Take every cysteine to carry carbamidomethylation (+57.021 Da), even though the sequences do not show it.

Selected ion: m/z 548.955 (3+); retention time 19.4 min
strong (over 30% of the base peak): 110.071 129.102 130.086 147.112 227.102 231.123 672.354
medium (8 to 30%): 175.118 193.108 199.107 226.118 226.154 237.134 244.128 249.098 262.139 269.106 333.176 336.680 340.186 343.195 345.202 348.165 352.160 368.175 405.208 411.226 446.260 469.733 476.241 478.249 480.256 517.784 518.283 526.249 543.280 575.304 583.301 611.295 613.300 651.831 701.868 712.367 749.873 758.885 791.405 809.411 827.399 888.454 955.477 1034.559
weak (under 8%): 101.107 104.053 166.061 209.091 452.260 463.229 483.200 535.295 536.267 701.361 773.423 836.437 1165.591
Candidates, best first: {"KDVHMPKHPELADK": "almost certain"}
Modified residues: none
Elemental formula: C72H117N21O21S
Calculated monoisotopic mass: 1643.8454 Da
Backbone bonds with an ion: 12 of 13
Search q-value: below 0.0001
Measured neutral mass: 1643.843 Da
Peak annotations: y1 (147.112); y2 (262.139); y3 (333.176); y4 (446.260); y5 (575.304); y6 (672.354); y6 2+ (336.680); y7 (809.411); y7 2+ (405.208); y9 (1034.559); y9 2+ (517.784); y10 (1165.591); y10 2+ (583.301); y11 2+ (651.831); y12 2+ (701.361); y13 2+ (758.885); b2 (244.128); b3 (343.195); b4 (480.256); b5 (611.295); b7 (836.437); b13 2+ (749.873); y1-H2O (129.102); y1-NH3 (130.086); y7-H2O (791.405); b2-H2O (226.118); b2-NH3 (227.102); b4-NH3 (463.229); b8-H2O (955.477); b8-H2O 2+ (478.249); a1 (101.107); a4 (452.260); parent-NH3 3+ (543.280); int(PK) (226.154); int(VH) (237.134); int(HM) (269.106); int(PEL) (340.186); int(DVH) (352.160); int(VHM) (368.175); int(DVHM) (483.200); int(PELAD) (526.249); Imm-M (104.053); Imm-H (110.071); y9 2+ 13C (518.283); y12 2+ 13C (701.868)

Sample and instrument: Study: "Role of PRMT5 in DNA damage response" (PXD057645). Sampled organism(s): Homo sapiens. The study examines PRMT5, a symmetric arginine dimethyltransferase, and its interacting nuclear and mitochondrial proteins in human cells, and evaluates arginine methylation of these partners. Experimental condition: treatment: untreated. Proteins were proteolysed with trypsin. The fragmentation method was HCD, and the measurements were made on Orbitrap Exploris 240.